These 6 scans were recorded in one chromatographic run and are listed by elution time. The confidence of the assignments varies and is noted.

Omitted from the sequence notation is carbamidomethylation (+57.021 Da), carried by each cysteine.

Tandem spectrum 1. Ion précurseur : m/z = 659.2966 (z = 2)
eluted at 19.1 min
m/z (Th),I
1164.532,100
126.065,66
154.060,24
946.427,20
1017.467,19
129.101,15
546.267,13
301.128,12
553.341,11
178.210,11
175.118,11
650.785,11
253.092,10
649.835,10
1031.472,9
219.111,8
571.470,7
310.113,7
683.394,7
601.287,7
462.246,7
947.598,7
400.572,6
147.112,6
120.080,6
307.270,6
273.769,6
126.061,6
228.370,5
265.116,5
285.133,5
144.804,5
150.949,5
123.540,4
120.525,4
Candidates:
* HYAANNQETNR (leaning)
Peak annotations: 175.118: y1; 301.128: b2; 650.785: precursor-NH3^2; 946.427: y8; 1017.467: y9

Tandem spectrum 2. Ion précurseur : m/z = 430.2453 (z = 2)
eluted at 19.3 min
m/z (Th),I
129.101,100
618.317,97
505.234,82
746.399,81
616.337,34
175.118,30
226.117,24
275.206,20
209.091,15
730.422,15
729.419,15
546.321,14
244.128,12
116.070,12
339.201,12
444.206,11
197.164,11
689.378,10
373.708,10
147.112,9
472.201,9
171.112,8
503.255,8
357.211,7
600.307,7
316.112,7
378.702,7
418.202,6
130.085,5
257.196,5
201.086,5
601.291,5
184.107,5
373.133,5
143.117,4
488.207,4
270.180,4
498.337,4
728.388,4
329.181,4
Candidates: unknown

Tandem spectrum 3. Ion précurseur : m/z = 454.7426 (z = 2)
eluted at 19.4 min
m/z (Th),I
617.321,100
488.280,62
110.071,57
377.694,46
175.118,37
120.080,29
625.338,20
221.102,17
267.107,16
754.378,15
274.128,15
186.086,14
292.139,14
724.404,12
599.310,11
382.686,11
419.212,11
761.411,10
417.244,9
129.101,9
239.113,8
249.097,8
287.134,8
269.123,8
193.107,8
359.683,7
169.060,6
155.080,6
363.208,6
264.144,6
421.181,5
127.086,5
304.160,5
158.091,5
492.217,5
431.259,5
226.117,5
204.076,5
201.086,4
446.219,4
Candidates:
* FGDNKLSK (tentative)
Peak annotations: 120.080: imm(F); 129.101: y1-H2O; 761.411: y7

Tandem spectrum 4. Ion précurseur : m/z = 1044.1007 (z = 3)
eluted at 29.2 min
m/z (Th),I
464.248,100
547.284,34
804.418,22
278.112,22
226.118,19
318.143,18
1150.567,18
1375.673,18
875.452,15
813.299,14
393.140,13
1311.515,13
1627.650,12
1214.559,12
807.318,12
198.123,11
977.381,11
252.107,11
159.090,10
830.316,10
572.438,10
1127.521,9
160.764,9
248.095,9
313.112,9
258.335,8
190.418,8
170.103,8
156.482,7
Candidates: unknown

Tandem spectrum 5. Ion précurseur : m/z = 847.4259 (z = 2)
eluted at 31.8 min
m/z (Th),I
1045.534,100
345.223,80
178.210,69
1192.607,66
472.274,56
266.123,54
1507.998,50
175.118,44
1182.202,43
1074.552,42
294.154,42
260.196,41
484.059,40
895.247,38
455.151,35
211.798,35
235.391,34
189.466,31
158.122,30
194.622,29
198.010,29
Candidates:
* AHGVHFGFGPNLDLGR (fairly confident)
Chemical formula: C77H112N24O20
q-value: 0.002
Protein match: Candidate beta-glycosidase Glycoside hydrolase family 3 (Fjoh_2042, A5FI94)
Residues the ladder does not order: A1-G3, V4-H5, G7-D13, L14-G15
Peak annotations: 175.118: y1; 266.123: b3; 294.154: internal HGV; 345.223: y3; 1045.534: y10; 1192.607: y11

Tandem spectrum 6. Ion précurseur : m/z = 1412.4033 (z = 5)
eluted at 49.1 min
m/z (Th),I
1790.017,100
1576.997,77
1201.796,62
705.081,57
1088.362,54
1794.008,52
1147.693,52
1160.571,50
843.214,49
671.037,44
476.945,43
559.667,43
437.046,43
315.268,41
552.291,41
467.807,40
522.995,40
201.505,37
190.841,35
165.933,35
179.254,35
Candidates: none found

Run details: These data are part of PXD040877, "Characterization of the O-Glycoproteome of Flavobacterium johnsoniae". Organism: Flavobacterium johnsoniae UW101. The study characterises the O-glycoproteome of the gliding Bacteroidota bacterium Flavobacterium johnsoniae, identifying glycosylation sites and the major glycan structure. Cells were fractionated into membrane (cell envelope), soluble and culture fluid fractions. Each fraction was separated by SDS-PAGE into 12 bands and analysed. Conditions of this sample: strain: UW101; material: soluble fraction; extract: SDS-PAGE gel bands, trypsin digest. Digestion of the proteins employed trypsin. Note that the instrument was Orbitrap Fusion Lumos.